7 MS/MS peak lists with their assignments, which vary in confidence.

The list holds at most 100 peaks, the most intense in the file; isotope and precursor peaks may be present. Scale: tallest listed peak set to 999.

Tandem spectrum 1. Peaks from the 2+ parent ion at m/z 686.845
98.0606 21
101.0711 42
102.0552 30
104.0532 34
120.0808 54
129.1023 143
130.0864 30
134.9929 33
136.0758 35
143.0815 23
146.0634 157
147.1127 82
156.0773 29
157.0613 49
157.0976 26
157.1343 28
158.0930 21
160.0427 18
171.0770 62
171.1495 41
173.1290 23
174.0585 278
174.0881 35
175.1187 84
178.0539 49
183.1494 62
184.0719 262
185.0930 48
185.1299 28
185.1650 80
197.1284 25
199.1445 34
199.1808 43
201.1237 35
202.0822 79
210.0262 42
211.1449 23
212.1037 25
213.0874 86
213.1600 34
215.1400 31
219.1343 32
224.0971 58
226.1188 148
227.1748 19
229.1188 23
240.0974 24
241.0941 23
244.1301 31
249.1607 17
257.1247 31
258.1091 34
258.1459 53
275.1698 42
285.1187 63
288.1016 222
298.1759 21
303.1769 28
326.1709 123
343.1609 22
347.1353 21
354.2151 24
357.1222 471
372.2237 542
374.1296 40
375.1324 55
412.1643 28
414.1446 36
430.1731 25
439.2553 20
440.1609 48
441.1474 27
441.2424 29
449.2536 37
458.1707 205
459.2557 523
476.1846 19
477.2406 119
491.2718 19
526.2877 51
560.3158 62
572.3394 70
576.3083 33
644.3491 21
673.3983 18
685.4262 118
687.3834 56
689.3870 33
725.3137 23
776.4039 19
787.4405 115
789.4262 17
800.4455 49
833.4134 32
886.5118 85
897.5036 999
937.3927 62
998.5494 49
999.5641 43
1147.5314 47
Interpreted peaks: y1+ = 147.1127; y2+ = 275.1698; y3+ = 372.2237; y4+ = 459.2557; y5+ = 572.3394; y7+ = 800.4455; y8+ = 897.5036; y8++ = 449.2536; y9+ = 998.5494; b1+ = 174.0585; b2+ = 288.1016; b3+ = 375.1324; b4+ = 476.1846; y1-H2O+ = 129.1023; y1-NH3+ = 130.0864; y2-NH3+ = 258.1459; y3-H2O+ = 354.2151; y4-H2O+ = 441.2424; b3-H2O+ = 357.1222; b4-H2O+ = 458.1707; a1+ = 146.0634; a3+ = 347.1353; int SP-CO = 157.0976; int IS-CO = 173.1290; int NS-CO = 174.0881; int NS-H2O = 184.0719; int SP = 185.0930; int LI-CO = 199.1808; int IS = 201.1237; int NS = 202.0822; int PD = 213.0874; int PQ = 226.1188; int LI = 227.1748; int DL = 229.1188; int ISP = 298.1759; int PDL = 326.1709; int PDLI = 439.2553; int PDLIS = 526.2877; imm Q = 101.0711; imm M = 104.0532
Ranked matches:
- (ac)-MNSTPDLISPQK (confidence 0.99)
Measured neutral mass: 1371.675 Da | Order taken from the database: D6-L7

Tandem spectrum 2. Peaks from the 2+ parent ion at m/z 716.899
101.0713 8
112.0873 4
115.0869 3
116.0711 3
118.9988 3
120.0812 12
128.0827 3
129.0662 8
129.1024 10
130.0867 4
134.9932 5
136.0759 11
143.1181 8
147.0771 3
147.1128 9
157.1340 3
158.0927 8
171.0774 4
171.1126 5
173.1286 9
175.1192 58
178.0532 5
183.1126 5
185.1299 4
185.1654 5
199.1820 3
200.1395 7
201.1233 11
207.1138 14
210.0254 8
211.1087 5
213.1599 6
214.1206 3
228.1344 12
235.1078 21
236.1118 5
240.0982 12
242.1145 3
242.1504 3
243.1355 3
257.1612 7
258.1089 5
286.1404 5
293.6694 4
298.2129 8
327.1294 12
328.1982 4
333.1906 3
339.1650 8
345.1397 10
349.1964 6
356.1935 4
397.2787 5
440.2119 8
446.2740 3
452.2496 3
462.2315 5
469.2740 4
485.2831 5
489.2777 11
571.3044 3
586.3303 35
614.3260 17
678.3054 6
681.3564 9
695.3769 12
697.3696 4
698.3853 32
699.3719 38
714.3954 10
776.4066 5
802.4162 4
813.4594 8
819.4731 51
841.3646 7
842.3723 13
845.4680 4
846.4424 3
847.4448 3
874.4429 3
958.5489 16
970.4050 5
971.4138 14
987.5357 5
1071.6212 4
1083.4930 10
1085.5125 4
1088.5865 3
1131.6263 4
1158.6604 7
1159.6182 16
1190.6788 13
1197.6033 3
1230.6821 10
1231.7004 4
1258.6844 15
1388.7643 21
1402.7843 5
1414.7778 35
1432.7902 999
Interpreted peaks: y1+ = 175.1192; y4+ = 446.2740; y7+ = 819.4731; b2+ = 258.1089; b3+ = 345.1397; b5+ = 614.3260; b6++ = 356.1935; b7+ = 874.4429; b8+ = 987.5357; b10+ = 1159.6182; b11+ = 1258.6844; y1-NH3+ = 158.0927; y2-NH3+ = 257.1612; y3-NH3+ = 328.1982; y8-NH3+ = 958.5489; y10-NH3+ = 1158.6604; b2-H2O+ = 240.0982; b3-H2O+ = 327.1294; b4-H2O+ = 440.2119; b10-H2O++ = 571.3044; a5+ = 586.3303; a7+ = 846.4424; a11+ = 1230.6821; prec+ = 1432.7902; imm Q = 101.0713; imm R-NH3 = 112.0873; imm Y = 136.0759; a7+ isotope = 847.4448
Ranked matches:
- (ac)-SQSLRPYLTAVR (confidence 0.90)
Protein match: Actin-related protein 2/3 complex subunit 4 (ARC19, P33204) | Protein positions: 2-13 | Measured neutral mass: 1431.783 Da | Order taken from the database: S1-Q2, L4-R5, T9-A10

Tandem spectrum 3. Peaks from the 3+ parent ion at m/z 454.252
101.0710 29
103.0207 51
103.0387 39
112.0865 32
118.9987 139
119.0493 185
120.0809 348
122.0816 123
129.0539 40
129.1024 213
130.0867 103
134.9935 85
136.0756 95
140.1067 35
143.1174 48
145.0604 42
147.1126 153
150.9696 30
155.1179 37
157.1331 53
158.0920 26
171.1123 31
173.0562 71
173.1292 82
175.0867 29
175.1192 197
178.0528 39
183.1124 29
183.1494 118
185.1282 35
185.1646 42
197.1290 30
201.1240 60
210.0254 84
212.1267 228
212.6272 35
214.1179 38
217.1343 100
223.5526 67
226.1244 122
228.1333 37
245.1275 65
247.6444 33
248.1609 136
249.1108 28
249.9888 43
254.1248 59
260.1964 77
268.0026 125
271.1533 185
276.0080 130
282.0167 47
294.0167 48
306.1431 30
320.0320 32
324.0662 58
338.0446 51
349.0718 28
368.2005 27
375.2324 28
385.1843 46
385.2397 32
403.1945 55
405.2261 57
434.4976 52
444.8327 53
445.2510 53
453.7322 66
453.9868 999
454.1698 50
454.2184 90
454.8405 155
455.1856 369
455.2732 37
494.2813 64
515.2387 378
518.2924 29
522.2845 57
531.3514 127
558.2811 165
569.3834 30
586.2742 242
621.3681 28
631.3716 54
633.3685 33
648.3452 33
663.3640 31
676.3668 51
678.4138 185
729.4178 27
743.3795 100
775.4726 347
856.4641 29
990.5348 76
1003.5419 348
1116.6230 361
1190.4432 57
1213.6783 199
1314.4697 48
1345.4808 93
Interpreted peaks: y1+ = 147.1126; y2+ = 260.1964; y5+ = 531.3514; y6+ = 678.4138; y7+ = 775.4726; b2+ = 271.1533; b3+ = 368.2005; b4+ = 515.2387; b5+ = 586.2742; y1-H2O+ = 129.1024; y1-NH3+ = 130.0867; b2-NH3+ = 254.1248; a5+ = 558.2811; int FGT = 306.1431; int PFGT = 403.1945; imm R-NH3 = 112.0865; imm F = 120.0809
Ranked matches:
- NRPM(ox)APFGTIIK (confidence 0.99)
Protein match: Pore and endoplasmic reticulum protein of 33 kDa (PER33, Q12144) | Protein positions: 6-17 | Measured neutral mass: 1359.734 Da | Order taken from the database: N1-R2, G8-I10

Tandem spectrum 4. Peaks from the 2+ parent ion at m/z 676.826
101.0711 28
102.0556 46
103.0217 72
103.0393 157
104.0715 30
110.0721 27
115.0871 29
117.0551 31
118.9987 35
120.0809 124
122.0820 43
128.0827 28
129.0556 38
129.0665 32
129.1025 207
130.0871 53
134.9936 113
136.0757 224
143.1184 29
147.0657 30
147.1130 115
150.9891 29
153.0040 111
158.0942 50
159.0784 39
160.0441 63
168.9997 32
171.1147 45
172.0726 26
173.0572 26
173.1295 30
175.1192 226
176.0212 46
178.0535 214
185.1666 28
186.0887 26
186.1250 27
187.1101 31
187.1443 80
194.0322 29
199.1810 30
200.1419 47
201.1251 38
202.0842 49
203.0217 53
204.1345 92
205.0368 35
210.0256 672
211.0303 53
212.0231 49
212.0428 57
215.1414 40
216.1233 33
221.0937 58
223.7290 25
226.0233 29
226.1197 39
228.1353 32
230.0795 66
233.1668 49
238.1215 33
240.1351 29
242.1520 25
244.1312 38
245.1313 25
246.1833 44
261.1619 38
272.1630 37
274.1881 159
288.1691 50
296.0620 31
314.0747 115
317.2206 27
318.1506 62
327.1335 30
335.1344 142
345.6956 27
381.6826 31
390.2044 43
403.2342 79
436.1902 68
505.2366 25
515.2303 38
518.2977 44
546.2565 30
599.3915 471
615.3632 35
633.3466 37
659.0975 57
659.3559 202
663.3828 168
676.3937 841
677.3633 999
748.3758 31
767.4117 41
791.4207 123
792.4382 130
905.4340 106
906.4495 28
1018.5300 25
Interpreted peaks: y1+ = 147.1130; y2+ = 204.1345; y3+ = 317.2206; y5+ = 518.2977; y9+ = 905.4340; y10+ = 1018.5300; b2+ = 221.0937; b3+ = 335.1344; y1-H2O+ = 129.1025; y1-NH3+ = 130.0871; y2-H2O+ = 186.1250; y2-NH3+ = 187.1101; imm Y = 136.0757
Ranked matches:
- YGNLNDSASNIGK (confidence 0.90)
Protein match: BEM1-interacting protein 1 (BOI1, P38041) | Protein positions: 98-110 | Measured neutral mass: 1351.637 Da | Order taken from the database: Y1-G2, N5-A8, S9-N10

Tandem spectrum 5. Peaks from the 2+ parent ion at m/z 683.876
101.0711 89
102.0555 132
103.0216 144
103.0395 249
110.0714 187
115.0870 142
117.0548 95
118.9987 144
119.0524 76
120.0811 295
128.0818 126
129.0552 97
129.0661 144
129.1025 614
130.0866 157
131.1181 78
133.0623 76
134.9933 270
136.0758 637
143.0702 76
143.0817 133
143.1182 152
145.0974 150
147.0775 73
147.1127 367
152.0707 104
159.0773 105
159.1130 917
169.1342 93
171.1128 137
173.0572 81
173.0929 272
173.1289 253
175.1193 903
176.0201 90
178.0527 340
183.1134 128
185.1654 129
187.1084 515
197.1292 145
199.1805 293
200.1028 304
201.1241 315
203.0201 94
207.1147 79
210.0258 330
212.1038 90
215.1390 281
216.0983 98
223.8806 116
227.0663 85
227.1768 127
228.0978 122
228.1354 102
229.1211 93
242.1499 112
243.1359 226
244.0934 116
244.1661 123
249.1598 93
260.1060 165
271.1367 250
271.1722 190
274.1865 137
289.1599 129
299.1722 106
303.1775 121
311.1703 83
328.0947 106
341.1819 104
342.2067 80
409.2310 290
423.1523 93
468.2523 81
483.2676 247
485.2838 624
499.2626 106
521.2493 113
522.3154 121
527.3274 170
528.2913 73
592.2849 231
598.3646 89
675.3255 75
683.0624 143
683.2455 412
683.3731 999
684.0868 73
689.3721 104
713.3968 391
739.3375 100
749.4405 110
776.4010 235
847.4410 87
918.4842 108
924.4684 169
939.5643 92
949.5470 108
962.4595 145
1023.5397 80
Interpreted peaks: y1+ = 175.1193; y3+ = 409.2310; y4+ = 522.3154; y6+ = 749.4405; b2+ = 143.0817; b3-H2O+ = 212.1038; a2+ = 115.0870; imm H = 110.0714
Ranked matches:
- AASSTSLNILPHR (confidence 0.90)
Protein match: DNA replication licensing factor MCM3 (MCM3, P24279) | Protein positions: 83-95 | Measured neutral mass: 1365.737 Da | Order taken from the database: S3-L7, N8-I9, P11-H12

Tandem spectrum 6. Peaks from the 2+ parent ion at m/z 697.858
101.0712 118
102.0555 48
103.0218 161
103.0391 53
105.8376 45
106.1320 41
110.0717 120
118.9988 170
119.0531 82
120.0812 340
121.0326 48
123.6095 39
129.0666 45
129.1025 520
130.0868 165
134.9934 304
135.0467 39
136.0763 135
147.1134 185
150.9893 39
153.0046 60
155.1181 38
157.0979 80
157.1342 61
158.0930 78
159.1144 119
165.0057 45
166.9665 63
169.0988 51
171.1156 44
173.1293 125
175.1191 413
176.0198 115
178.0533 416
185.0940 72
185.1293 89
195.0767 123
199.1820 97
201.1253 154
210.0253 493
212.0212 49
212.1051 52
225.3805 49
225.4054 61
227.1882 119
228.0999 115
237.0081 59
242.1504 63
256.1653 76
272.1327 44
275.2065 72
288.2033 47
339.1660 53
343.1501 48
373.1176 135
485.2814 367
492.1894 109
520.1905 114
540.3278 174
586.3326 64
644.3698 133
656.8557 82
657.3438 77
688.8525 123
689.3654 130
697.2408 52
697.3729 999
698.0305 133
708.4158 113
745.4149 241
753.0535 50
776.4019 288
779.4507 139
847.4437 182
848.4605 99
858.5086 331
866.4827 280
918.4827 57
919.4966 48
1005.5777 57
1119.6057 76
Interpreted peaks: y1+ = 175.1191; y2+ = 288.2033; y5+ = 644.3698; y6+ = 745.4149; y7+ = 858.5086; y8+ = 1005.5777; y9+ = 1119.6057; y1-NH3+ = 158.0930; b2-CH4SO+ = 212.1051; b3-NH3+ = 373.1176; b4-NH3+ = 520.1905; a1+ = 101.0712; prec-H2O++ = 688.8525; imm E = 102.0555; imm F = 120.0812
Ranked matches:
- QM(ox)NFLTNELIR (confidence 0.99)
Protein match: SWI/SNF complex subunit SWI3 (SWI3, P32591) | Protein positions: 678-688 | Measured neutral mass: 1393.701 Da | Order taken from the database: Q1-M2, N7-L9

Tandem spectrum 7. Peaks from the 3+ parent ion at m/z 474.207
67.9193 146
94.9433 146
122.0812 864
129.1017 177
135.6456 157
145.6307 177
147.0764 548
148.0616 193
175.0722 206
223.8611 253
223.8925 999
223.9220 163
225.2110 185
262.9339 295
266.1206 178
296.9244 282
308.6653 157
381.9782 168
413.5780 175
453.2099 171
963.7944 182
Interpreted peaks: b2+ = 175.0722; a2+ = 147.0764
Ranked matches:
- SSC(cam)GHSWSGGKDR (confidence 0.60)
Measured neutral mass: 1419.599 Da

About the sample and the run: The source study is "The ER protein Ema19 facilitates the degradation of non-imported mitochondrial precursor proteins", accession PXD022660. Species in the dataset: Chlamydomonas reinhardtii and Saccharomyces cerevisiae. Proteins were digested with trypsin. The instrument was Q Exactive HF. Charge deconvolution was applied to those fragments whose charge was readable.